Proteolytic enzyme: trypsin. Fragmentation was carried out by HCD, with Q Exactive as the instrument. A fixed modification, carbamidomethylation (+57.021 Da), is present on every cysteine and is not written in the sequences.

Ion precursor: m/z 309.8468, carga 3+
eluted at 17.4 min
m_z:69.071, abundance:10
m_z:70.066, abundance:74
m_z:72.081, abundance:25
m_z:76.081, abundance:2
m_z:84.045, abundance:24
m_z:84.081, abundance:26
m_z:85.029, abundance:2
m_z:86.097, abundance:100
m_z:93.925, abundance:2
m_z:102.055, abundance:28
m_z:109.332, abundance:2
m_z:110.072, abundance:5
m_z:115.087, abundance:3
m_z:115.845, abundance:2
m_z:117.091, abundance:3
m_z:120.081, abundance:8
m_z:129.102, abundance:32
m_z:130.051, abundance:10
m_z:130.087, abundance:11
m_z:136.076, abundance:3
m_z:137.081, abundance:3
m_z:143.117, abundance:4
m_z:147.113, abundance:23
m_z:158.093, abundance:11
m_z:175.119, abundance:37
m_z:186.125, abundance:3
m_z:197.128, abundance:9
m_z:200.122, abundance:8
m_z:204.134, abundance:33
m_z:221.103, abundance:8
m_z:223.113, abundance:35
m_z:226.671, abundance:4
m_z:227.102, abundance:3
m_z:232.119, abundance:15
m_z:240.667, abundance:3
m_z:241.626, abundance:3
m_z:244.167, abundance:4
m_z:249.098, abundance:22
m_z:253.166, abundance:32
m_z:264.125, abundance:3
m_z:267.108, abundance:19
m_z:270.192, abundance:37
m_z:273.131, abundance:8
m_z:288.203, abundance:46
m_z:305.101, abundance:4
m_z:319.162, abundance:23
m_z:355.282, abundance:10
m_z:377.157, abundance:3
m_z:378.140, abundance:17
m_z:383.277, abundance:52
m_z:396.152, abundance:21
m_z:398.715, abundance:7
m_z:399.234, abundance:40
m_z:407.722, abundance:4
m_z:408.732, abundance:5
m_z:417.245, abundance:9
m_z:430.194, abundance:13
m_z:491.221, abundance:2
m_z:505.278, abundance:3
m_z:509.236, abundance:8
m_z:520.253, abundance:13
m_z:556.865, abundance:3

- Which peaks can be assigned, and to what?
  Imm-L/I 86.097
Imm-P 70.066
b3 383.277
b2 270.192
y2 204.134
b2-NH3 253.166
y1-H2O 129.102
Imm-E 102.055
Imm-K-NH3 84.081
Imm-E-H2O 84.045
y1 147.113
y3 319.162
y4-H2O 430.194
y1-NH3 130.087
a3 355.282
y5^2 273.131
y7-H2O^2 398.715
y7^2 407.722
y5-H2O^2 264.125
y2-H2O 186.125
b4^2 240.667
int PE 227.102

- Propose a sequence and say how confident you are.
  LRIPEN[Deamidated]GK
Confidence: secure, 99%